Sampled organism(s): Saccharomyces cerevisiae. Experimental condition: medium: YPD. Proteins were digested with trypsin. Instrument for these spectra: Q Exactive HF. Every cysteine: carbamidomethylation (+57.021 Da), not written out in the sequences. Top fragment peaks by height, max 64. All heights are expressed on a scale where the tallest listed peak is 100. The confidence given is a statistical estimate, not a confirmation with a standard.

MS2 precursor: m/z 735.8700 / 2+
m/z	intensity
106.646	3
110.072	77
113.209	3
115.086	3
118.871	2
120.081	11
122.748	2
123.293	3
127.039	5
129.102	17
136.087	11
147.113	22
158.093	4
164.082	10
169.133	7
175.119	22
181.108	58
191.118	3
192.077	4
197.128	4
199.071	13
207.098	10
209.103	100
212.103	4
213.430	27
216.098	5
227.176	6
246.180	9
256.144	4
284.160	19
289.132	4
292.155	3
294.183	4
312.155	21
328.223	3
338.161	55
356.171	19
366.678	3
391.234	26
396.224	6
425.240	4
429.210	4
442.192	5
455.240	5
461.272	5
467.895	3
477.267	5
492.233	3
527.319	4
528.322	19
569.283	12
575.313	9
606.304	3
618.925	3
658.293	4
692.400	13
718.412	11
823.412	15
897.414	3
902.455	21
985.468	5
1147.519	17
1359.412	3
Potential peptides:
- HAFVNPTENSQVK (very high)
Modified residues: none
Monoisotopic mass: 1469.7263 Da
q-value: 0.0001
Stretches of unproven order: H1-A2, P6-E8, S10-Q11
Interpreted peaks:
110.072 Imm-H
120.081 Imm-F
129.102 y1-18
147.113 y1
181.108 a2
209.103 b2
212.103 NP internal
216.098 SQ internal
246.180 y2
338.161 b3-18
356.171 b3
429.210 NSQV internal
442.192 NPTE internal
455.240 b4
461.272 y4
569.283 b5
575.313 y5
902.455 y8